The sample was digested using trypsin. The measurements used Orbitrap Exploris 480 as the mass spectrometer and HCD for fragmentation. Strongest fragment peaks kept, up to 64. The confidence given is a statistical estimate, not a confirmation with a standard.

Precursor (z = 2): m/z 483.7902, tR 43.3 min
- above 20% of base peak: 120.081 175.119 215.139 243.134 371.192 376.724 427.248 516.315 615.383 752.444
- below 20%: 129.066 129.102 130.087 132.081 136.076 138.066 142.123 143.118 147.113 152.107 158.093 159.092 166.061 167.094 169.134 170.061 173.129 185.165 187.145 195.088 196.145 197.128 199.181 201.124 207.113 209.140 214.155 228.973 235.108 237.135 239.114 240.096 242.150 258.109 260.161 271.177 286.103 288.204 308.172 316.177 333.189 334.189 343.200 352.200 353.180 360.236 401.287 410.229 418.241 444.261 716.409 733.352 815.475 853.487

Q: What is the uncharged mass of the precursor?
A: The calculation (m/z − 1.00728) × 2 returns 965.566 Da.

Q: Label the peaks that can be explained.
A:
m/z 175.119: y1 +R
m/z 288.204: y2 +I
m/z 401.287: y3 +I
m/z 516.315: y4 +D
m/z 615.383: y5 +V
m/z 752.444: y6 +H
m/z 376.724: y6(2+)
m/z 853.487: y7 +T
m/z 427.248: y7(2+)
m/z 215.139: b2 +LT
m/z 352.200: b3 +H
m/z 158.093: y1-NH3
m/z 271.177: y2-NH3
m/z 418.241: y7-H2O(2+)
m/z 197.128: b2-H2O
m/z 334.189: b3-H2O
m/z 187.145: a2
m/z 209.140: internal HV-CO
m/z 237.135: internal HV
m/z 239.114: internal TH

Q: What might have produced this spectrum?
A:
- LTHVDIIR (secure)